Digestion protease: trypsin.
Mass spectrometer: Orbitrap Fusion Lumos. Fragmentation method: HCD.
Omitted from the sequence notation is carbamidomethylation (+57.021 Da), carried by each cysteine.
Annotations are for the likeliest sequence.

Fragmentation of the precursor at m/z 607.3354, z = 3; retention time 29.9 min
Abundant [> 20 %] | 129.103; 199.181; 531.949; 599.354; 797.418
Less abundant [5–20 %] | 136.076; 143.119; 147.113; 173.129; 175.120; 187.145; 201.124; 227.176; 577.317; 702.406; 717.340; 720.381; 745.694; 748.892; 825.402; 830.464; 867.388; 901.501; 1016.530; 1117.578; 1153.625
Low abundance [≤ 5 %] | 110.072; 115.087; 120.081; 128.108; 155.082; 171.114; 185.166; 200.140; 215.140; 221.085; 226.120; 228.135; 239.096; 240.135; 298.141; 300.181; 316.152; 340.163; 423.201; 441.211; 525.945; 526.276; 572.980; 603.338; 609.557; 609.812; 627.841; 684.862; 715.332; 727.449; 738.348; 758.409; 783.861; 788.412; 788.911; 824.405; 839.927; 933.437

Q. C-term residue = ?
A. R (arginine).

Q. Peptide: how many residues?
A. Residues: 17.

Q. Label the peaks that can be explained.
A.
- 175.120: y1 +R
- 599.354: y5
- 300.181: y5^2+
- 727.449: y6 +K
- 1153.625: y10
- 577.317: y10^2+
- 627.841: y11^2+ +T
- 684.862: y12^2+ +N
- 720.381: y13^2+ +A
- 748.892: y14^2+ +G
- 797.418: y15^2+ +P
- 531.949: y15^3+
- 227.176: b2 +LI
- 788.412: y15-H2O^2+
- 788.911: y15-NH3^2+
- 199.181: a2
- 226.120: int(PGA)
- 298.141: int(PEA)
- 340.163: int(PGAN)
- 441.211: int(PGANT)

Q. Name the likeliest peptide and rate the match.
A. LIPGANTPEAEKPVLDR (99%)